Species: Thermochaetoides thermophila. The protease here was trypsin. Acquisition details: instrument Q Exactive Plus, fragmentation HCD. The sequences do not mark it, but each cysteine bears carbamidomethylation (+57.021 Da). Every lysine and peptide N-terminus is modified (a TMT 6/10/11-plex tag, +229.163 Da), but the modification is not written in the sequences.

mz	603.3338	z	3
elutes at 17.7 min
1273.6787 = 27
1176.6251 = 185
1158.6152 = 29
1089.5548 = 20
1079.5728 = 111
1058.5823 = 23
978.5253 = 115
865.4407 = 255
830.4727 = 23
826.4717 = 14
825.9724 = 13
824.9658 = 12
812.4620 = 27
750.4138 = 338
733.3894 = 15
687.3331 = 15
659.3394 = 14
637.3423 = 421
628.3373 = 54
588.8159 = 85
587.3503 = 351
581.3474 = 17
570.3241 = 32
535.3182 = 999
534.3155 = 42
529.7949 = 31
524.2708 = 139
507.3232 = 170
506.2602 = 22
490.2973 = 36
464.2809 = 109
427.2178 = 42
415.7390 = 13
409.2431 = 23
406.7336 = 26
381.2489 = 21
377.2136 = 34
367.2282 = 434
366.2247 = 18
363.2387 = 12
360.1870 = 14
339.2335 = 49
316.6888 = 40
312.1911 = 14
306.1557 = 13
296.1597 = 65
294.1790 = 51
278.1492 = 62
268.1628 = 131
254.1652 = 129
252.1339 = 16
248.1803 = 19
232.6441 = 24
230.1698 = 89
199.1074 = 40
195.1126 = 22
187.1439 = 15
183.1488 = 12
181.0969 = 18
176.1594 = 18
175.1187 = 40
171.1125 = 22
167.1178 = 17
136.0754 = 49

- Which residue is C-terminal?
  Arginine (R).

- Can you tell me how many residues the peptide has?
  Its length is 14 residues.

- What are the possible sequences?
  HPAPPTIDYPLTTR (99%)

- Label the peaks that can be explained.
  Imm-Y 136.08, int PP-CO 167.12, int PT-CO 171.11, y1 175.12, int PT-H2O 181.10, int PP 195.11, int PT 199.11, whole tag 230.17, b2(2+) 232.64, b3(2+) 268.16, int PPT-H2O 278.15, y5(2+) 294.18, int PPT 296.16, int PTI 312.19, b4(2+) 316.69, a1 339.23, y3-NH3 360.19, b1 367.23, y3 377.21, b6-H2O(2+) 406.73, int PPTI 409.24, b6(2+) 415.74, int PTID 427.22, b2 464.28, y4 490.30, a3 507.32, int PPTID 524.27, b8(2+) 529.79, b3 535.32, y5-NH3 570.32, y5 587.35, y10(2+) 588.82, y11-H2O(2+) 628.34, y11(2+) 637.34, int PPTIDY 687.33, y6-NH3 733.39, y6 750.41, b6-H2O 812.46, b6 830.47, y7 865.44, y8 978.53, b8 1058.58, y9 1079.57, y10-H2O 1158.62, y10 1176.63, y11 1273.68

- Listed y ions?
  y1, y3, y4, y5, y6, y7, y8, y9, y10 and y11.

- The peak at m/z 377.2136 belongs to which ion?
  The signal at m/z 377.2136 corresponds to y3, namely the last 3 residues (TTR), charge 1+.